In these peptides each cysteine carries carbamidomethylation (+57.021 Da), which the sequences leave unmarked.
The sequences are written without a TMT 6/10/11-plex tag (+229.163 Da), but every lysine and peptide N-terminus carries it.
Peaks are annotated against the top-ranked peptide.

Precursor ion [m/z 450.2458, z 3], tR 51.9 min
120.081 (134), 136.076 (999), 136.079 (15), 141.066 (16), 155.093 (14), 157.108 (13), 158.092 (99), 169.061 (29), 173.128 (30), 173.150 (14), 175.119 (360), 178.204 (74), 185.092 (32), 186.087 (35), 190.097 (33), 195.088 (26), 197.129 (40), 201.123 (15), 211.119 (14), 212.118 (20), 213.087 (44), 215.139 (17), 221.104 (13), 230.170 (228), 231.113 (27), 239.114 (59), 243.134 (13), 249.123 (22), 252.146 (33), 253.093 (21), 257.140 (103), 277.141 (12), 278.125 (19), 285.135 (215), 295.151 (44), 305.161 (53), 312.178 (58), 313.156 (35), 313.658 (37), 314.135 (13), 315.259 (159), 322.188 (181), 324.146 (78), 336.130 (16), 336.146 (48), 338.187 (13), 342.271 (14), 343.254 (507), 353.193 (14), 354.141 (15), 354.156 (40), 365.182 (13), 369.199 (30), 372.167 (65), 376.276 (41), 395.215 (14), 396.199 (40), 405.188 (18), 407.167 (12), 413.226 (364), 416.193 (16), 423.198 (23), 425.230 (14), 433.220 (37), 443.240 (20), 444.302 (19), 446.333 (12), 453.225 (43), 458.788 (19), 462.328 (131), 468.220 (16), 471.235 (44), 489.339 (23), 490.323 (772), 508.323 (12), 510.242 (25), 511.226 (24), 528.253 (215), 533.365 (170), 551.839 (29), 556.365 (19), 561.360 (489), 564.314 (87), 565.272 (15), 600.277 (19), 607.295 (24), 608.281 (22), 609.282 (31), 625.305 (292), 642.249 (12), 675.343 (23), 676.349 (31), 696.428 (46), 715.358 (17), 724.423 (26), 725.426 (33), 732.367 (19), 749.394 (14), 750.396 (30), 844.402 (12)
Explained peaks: 175.12: y1 +R, 312.18: y2 +H, 413.23: y3 +T, 528.25: y4 +D, 625.31: y5 +P, 313.16: y5++, 343.25: b1 +L, 490.32: b2 +F, 561.36: b3 +A, 724.42: b4 +Y, 157.11: y1-H2O, 158.09: y1-NH3, 295.15: y2-NH3, 395.22: y3-H2O, 396.20: y3-NH3, 510.24: y4-H2O, 511.23: y4-NH3, 607.30: y5-H2O, 608.28: y5-NH3, 315.26: a1, 462.33: a2, 533.37: a3, 696.43: a4, 185.09: PD-CO internal, 211.12: TH-CO internal, 213.09: PD internal, 221.10: TH-H2O internal, 239.11: TH internal, 314.14: PDT internal, 336.13: DTH-H2O internal, 354.14: DTH internal, 120.08: Imm-F, 136.08: Imm-Y, 230.17: intact tag
Match: LFAYPDTHR
Confidence in the match: 99%
Modifications: only the fixed ones
Monoisotopic mass: 1347.7138 Da
Share of listed intensity explained: 72%
Cleavages seen: 8 of 8
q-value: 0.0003
Observed mass: 1347.716 Da

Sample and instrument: Sample origin: Mus musculus. Conditions of this sample: run type: fraction series; material: liver; genotype: Hlcs floxed; time: 24 h fasted; tmt mix: eGFP-injected control and iCre-injected Hlcs liver knockout; fraction: 10. Cleavage enzyme: trypsin. Acquired on Orbitrap Fusion Lumos with HCD.